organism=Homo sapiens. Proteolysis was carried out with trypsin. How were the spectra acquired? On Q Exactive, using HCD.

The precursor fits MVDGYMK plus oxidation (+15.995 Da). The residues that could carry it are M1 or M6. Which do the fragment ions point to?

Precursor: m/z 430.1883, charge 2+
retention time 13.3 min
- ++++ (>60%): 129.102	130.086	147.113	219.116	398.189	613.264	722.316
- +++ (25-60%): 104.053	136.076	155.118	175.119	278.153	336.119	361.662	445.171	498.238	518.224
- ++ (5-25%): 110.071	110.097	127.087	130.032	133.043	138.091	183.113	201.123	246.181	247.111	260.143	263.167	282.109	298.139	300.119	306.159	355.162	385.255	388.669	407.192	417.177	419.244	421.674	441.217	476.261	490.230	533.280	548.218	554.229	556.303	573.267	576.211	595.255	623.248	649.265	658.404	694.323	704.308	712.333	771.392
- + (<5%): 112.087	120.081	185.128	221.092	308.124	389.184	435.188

With the modification at M1, the peptide reads M(ox)VDGYMK. The assignment to M1 agrees with y2 at 278.153, y4 at 498.238 and y5 at 613.264, while the assignment to M6 does not.

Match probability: 0.99
Peak annotations: 104.053 (imm(M)) | 129.102 (y1-H2O) | 130.086 (y1-NH3) | 136.076 (imm(Y)) | 147.113 (y1) | 183.113 (b2-CH4SO) | 219.116 (a2) | 221.092 (internal GY) | 247.111 (b2) | 260.143 (y2-H2O) | 278.153 (y2) | 298.139 (b3-CH4SO) | 336.119 (internal DGY) | 355.162 (b4-CH4SO) | 398.189 (precursor-CH4SO++) | 421.674 (precursor-NH3++) | 435.188 (internal VDGY) | 441.217 (y3) | 498.238 (y4) | 518.224 (b5-CH4SO) | 595.255 (y5-H2O) | 613.264 (y5) | 649.265 (b6-CH4SO) | 694.323 (y6-H2O) | 712.333 (y6)